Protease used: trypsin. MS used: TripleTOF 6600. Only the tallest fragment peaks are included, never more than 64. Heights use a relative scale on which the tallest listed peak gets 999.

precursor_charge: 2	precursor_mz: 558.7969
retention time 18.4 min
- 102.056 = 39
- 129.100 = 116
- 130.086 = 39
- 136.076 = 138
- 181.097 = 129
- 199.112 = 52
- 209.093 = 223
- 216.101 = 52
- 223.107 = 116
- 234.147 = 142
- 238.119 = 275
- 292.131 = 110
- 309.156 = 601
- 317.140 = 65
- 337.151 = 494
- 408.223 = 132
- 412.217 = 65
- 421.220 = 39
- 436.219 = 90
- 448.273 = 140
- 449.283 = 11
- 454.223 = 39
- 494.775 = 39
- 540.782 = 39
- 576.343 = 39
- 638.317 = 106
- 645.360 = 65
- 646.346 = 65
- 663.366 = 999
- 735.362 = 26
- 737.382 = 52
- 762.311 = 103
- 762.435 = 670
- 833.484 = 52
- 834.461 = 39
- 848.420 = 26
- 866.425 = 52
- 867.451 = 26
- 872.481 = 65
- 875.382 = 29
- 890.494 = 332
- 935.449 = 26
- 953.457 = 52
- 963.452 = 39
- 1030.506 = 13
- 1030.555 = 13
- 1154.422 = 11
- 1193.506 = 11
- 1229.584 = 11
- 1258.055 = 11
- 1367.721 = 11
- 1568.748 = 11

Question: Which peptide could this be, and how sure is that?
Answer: EPGAVSQTLSK - 99%

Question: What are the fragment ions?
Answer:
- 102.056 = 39 a1
- 129.100 = 116 y1-H2O
- 130.086 = 39 y1-NH3
- 136.076 = 138 ?
- 181.097 = 129 ?
- 199.112 = 52 ?
- 209.093 = 223 b2-H2O
- 216.101 = 52 ?
- 223.107 = 116 ?
- 234.147 = 142 y2
- 238.119 = 275 ?
- 292.131 = 110 ?
- 309.156 = 601 ?
- 317.140 = 65 ?
- 337.151 = 494 b4-H2O
- 408.223 = 132 ?
- 412.217 = 65 internal PGAVS
- 421.220 = 39 ?
- 436.219 = 90 b5-H2O
- 448.273 = 140 y4
- 449.283 = 11 ?
- 454.223 = 39 b5
- 494.775 = 39 ?
- 540.782 = 39 ?
- 576.343 = 39 y5
- 638.317 = 106 ?
- 645.360 = 65 y6-H2O
- 646.346 = 65 y6-NH3
- 663.366 = 999 y6
- 735.362 = 26 ?
- 737.382 = 52 ?
- 762.311 = 103 ?
- 762.435 = 670 y7
- 833.484 = 52 y8
- 834.461 = 39 ?
- 848.420 = 26 ?
- 866.425 = 52 b9-NH3
- 867.451 = 26 ?
- 872.481 = 65 y9-H2O
- 875.382 = 29 ?
- 890.494 = 332 y9
- 935.449 = 26 ?
- 953.457 = 52 b10-NH3
- 963.452 = 39 ?
- 1030.506 = 13 ?
- 1030.555 = 13 ?
- 1154.422 = 11 ?
- 1193.506 = 11 ?
- 1229.584 = 11 ?
- 1258.055 = 11 ?
- 1367.721 = 11 ?
- 1568.748 = 11 ?

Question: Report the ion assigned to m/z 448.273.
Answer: m/z 448.273 is labelled y4, which refers to the last 4 residues (TLSK), charge 1+.

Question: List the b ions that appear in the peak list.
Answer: b5.

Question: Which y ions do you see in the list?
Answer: y2, y4, y5, y6, y7, y8 and y9.